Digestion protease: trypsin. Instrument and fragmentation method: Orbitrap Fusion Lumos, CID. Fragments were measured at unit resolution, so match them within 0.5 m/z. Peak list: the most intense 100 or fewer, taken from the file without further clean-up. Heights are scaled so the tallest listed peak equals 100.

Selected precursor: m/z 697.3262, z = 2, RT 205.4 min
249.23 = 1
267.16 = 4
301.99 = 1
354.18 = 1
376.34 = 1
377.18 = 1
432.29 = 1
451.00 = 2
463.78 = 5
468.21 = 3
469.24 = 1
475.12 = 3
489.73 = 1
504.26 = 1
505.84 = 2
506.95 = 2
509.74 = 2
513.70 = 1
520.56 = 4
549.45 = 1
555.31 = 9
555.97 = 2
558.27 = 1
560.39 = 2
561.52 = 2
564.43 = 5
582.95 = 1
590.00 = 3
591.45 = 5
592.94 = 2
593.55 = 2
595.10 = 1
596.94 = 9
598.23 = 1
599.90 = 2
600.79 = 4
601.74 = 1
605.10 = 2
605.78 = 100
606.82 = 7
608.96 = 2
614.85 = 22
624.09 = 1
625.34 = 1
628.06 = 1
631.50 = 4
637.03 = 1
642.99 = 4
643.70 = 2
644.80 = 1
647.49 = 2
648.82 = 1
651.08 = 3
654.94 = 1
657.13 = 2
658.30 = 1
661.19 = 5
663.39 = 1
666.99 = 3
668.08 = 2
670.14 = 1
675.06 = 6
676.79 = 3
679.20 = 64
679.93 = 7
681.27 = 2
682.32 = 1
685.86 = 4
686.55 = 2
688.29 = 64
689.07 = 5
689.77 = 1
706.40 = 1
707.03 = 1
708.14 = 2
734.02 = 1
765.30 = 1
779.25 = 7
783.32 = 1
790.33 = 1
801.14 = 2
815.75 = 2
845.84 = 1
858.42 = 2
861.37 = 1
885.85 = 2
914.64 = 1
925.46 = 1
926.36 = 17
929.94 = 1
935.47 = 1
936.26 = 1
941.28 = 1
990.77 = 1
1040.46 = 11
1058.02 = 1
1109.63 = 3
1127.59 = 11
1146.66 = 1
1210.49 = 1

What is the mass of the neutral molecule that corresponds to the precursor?
A neutral mass of 1392.638 Da follows from (m/z − 1.00728) × 2.

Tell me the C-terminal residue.
That is phenylalanine (F).

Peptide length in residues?
Residues: 10.

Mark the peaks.
267.16 (y2), 451.00 (y4-NH3), 468.21 (y4), 469.24 (y4 13C), 614.85 (y5 or b9++), 688.29 (precursor-H2O++), 779.25 (b5), 926.36 (b6), 1040.46 (b7), 1127.59 (b8)

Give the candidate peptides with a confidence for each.
(tmt)-FSEDAFNSTF
ID confidence: firm, 99%
Alternatives: n/a

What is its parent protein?
Ras-related protein Rab-8A (Rab8a, P35280), residues 28 to 37.

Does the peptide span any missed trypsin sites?
None present.